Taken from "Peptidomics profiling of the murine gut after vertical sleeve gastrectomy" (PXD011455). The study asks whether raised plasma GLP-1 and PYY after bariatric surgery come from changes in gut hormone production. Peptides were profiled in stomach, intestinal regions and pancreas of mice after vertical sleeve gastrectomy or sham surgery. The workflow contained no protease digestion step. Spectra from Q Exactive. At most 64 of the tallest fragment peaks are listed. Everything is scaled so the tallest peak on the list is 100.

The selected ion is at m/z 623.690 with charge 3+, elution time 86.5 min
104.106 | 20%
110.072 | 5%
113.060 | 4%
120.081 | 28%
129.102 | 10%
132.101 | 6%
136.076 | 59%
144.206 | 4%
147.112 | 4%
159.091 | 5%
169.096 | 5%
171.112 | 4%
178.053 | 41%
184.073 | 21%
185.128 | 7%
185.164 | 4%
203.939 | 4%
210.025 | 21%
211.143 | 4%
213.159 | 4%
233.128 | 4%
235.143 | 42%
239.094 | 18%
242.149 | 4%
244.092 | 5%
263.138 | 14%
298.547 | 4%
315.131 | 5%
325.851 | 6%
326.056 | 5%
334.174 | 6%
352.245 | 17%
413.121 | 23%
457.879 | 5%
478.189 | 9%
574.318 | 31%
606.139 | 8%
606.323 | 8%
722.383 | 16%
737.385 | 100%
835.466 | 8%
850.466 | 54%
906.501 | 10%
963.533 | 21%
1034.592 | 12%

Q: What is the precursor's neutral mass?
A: The m/z less the proton mass (1.00728), all multiplied by 3, is 1868.048 Da.

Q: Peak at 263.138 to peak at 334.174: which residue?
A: Gap 71.036: alanine (A), residue mass 71.037.

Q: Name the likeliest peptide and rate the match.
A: YVAFLGALALIYNEALK, probability 99%

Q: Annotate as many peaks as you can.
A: 120.081 imm F, 129.102 y1-H2O, 136.076 imm Y, 147.112 y1, 171.112 int. VA, 185.128 int. AL, 235.143 a2, 242.149 int. LGA, 244.092 int. NE, 263.138 b2, 315.131 int. NEA, 334.174 b3, 478.189 int. YNEA, 574.318 y5, 722.383 b7, 737.385 y6, 835.466 b8, 850.466 y7, 906.501 b9, 963.533 y8, 1034.592 y9

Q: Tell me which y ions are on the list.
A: y1, y5, y6, y7, y8 and y9.

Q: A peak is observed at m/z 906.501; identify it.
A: m/z 906.501 corresponds to b9, i.e. the first 9 residues (YVAFLGALA), charge 1+.

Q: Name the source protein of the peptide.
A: Protein S100-A6 (S100a6, P14069), residues 73 to 89.

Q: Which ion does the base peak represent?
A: m/z 737.385, ion y6, the last 6 residues (YNEALK), charge 1+.